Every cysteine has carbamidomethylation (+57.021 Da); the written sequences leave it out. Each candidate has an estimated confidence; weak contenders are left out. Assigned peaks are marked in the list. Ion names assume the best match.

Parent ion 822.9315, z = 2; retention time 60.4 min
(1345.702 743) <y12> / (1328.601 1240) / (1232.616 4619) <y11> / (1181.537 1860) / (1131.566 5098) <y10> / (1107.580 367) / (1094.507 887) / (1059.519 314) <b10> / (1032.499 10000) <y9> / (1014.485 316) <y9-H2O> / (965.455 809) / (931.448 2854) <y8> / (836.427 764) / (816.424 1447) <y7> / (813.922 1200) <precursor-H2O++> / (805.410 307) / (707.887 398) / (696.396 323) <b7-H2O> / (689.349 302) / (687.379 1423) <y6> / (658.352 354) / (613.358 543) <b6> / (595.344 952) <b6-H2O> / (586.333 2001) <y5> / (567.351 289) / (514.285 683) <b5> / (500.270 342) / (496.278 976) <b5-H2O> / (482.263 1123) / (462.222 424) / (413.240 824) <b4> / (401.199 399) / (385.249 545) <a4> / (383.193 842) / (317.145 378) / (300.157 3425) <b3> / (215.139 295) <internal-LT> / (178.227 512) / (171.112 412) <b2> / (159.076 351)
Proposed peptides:
- LGELTVTDETPNSLR	0.99
Modified residues: none; Formula: C69H117N19O27; Bond coverage: 9 of 14; Neutral mass: 1643.848 Da; Residues whose order the peaks leave open: L1-G2, P11-R15
Apparently also in the isolation window: SAGTFSEEFQVDEAK [z=2] - b2 159.076, b4 317.145, y4 462.222, y6 689.349, y8 965.455, y9 1094.507, y10 1181.537, y11 1328.601

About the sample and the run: The sample was digested using trypsin. Run on Orbitrap Fusion Lumos, fragmented with HCD.